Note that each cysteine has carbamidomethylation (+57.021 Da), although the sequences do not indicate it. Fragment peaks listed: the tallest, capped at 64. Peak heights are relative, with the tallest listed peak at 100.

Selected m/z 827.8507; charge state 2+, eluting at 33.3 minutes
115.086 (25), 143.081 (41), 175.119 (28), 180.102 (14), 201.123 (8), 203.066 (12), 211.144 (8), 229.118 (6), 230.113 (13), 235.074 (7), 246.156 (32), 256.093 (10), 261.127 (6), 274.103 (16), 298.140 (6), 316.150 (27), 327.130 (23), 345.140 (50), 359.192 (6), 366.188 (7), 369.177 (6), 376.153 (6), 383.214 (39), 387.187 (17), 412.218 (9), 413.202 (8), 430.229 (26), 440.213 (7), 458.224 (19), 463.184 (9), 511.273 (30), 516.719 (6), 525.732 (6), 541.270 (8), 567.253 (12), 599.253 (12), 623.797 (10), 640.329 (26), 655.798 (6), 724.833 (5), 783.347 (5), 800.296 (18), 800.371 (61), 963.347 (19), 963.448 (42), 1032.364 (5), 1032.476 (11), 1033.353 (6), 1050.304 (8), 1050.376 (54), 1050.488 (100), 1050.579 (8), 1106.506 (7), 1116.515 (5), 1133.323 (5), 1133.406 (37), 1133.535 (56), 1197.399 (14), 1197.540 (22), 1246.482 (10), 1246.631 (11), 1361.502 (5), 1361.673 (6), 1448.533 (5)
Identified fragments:
- b4+, 345.140
- b2+, 143.081
- y3+, 383.214
- y2+, 246.156
- y4+, 511.273
- y1+, 175.119
- int SDL, 316.150
- a5+, 430.229
- a2+, 115.086
- b4-H2O+, 327.130
- b5+, 458.224
- int ASDL, 387.187
- int ASD, 274.103
- b3+, 230.113
- int ASD-H2O, 256.093
- int SDLM(ox), 463.184
- y3-NH3+, 366.188
- b5-H2O+, 440.213
- int SDL-H2O, 298.140
- int DLM(ox), 376.153
- y8-H2O++, 516.719
Proposed peptide: AASDLM(ox)SYCEQHAR
ID confidence: very strong
Elemental formula: C66H103N21O25S2 | Calculated monoisotopic mass: 1653.6875 Da | Error: -0.4 ppm | Cleavages seen: 8 of 13 | Neutral mass: 1653.687 Da | Order not shown by the fragments: M6-E10

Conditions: Species: Homo sapiens. Recorded for this sample: clinical group: histologically normal; time: adult; material: frontal cortex; extract: basic reversed-phase peptide fractionation; method: basic reversed-phase fractionation, LTQ Orbitrap Elite; fraction: 23. Proteins were digested with trypsin. For these spectra the fragmentation method was HCD.